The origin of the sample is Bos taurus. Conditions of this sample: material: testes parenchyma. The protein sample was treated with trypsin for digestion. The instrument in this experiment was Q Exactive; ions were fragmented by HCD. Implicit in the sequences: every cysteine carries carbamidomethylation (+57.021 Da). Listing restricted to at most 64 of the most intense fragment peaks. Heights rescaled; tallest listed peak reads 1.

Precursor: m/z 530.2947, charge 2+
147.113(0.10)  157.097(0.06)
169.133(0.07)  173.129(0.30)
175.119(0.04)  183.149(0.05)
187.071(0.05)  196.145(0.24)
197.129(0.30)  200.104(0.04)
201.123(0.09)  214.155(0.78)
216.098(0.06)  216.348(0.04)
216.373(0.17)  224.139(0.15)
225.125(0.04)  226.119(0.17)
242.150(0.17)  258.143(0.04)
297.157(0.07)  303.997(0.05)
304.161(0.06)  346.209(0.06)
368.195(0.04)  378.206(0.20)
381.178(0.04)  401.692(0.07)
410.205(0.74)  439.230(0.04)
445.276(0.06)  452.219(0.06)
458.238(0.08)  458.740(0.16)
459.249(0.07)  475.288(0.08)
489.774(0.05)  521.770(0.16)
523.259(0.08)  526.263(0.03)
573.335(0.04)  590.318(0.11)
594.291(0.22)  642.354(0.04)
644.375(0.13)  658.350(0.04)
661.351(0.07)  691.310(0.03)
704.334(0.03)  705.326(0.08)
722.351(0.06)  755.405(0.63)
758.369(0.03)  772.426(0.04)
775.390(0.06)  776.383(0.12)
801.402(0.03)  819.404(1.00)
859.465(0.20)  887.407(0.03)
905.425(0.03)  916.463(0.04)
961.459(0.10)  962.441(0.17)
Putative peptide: SLSQAQVAQK
ID confidence: near certain
Modified residues: none | Calculated mass: 1058.5720 Da | Mass error: +2.7 ppm | Share of listed intensity explained: 22% | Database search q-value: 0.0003 | Source protein: Nondiscriminating glutamyl-tRNA synthetase EARS2, mitochondrial (EARS2, G3N260) | Protein positions: 173-182 | Precursor neutral mass: 1058.575 Da
Fragment matches:
147.113: y1
173.129: a2
201.123: b2
258.143: y2-NH3
346.209: y3
378.206: y7-NH3^2+
445.276: y4
573.335: y5
644.375: y6
755.405: y7-NH3
772.426: y7
859.465: y8
Probable second peptide in the scan: VGENADSQIK (2+), giving b2 157.097, y4 475.288, y5 590.318, y6 661.351, y7 775.390, y9 961.459